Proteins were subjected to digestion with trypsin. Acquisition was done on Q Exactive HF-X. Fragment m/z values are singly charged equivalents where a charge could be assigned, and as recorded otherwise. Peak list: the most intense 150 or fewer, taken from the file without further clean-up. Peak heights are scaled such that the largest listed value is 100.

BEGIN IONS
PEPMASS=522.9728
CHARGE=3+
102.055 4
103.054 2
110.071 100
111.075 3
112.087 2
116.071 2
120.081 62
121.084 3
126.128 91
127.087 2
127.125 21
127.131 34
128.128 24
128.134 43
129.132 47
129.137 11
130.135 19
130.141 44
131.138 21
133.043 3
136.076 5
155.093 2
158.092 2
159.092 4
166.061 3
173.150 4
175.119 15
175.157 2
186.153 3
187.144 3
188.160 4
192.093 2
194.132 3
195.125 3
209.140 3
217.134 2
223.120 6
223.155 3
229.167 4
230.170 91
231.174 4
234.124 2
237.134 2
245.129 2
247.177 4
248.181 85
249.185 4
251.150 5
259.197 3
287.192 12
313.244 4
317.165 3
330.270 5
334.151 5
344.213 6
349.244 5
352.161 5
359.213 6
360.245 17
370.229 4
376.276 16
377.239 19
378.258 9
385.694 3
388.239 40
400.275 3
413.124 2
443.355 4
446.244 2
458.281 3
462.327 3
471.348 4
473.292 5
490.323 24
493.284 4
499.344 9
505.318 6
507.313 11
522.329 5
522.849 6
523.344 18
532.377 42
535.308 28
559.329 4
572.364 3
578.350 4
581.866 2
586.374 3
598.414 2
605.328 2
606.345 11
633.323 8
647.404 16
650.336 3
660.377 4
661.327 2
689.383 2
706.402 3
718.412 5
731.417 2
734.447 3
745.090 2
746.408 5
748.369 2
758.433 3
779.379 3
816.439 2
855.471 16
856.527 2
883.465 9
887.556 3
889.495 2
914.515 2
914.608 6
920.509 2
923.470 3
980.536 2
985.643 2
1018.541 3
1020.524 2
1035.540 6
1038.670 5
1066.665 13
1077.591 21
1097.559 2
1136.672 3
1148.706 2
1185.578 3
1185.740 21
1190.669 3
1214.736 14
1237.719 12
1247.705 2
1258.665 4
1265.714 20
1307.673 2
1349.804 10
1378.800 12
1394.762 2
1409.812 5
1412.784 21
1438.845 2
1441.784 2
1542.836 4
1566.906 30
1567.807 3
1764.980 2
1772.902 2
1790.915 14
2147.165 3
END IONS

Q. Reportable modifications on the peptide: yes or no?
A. Yes, it is modified: a TMT 6/10/11-plex tag on the N-terminus and a TMT 6/10/11-plex tag on K8.

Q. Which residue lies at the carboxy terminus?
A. The residue is arginine (R).

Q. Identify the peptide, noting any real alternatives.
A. (+229.16)-FLPFADDK(+229.16)R
Confidence: very high, 99%

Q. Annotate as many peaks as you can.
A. 112.087 = immonium R-NH3, 120.081 = immonium F, 121.084 = immonium F isotope, 126.128 = reporter ion, 127.125 = reporter ion, 127.131 = reporter ion, 128.128 = reporter ion, 128.134 = reporter ion, 129.132 = reporter ion, 129.137 = reporter ion, 130.135 = reporter ion, 130.141 = reporter ion, 131.138 = reporter ion, 158.092 = y1-NH3, 175.119 = y1, 230.170 = whole tag, 231.174 = whole tag isotope, 349.244 = a1, 377.239 = b1, 462.327 = a2, 490.323 = b2, 532.377 = y2, 647.404 = y3, 734.447 = b4, 816.439 = y5-NH3, 920.509 = b6, 980.536 = y6, 1035.540 = b7, 1077.591 = y7, 1190.669 = y8, 1566.906 = precursor

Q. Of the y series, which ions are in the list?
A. y1, y2, y3, y6, y7 and y8.

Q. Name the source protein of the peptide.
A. X-ray repair cross-complementing protein 6 (XRCC6, P12956), residues 436 to 444.

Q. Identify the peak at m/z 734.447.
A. That peak, m/z 734.447, is b4: the first 4 residues (FLPF), charge 1+.